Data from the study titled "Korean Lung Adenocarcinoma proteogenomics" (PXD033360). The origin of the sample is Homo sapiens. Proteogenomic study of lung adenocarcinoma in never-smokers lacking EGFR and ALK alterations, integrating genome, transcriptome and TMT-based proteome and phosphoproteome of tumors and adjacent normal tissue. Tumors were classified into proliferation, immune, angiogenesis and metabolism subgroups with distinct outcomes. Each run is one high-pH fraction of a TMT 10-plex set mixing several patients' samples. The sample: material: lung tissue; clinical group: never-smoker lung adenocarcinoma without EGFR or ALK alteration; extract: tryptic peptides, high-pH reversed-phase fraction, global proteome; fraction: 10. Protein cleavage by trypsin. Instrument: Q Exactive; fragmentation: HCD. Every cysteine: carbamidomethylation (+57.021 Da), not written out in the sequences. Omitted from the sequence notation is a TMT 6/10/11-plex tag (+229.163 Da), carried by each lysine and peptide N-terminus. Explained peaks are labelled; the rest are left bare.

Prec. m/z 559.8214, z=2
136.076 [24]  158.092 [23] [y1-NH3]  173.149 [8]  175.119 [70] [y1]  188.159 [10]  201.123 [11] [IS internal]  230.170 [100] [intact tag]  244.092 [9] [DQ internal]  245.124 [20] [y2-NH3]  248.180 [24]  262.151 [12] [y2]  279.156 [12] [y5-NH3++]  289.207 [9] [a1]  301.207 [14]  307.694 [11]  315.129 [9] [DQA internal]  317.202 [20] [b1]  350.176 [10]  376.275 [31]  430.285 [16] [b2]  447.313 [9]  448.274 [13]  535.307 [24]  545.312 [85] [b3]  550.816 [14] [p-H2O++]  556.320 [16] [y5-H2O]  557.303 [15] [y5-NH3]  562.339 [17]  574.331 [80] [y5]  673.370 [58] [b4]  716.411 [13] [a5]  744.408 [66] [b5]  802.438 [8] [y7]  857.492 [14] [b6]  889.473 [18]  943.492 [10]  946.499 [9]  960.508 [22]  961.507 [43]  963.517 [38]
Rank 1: SLDQAISR, probability 99%
PTMs: only the fixed ones
Mass error: -1.1 ppm
Intensity explained: 67%
Bond coverage: 7 of 7
From protein: Cytoplasmic FMR1-interacting protein 2 (CYFIP2, Q96F07)
Residues: 803-810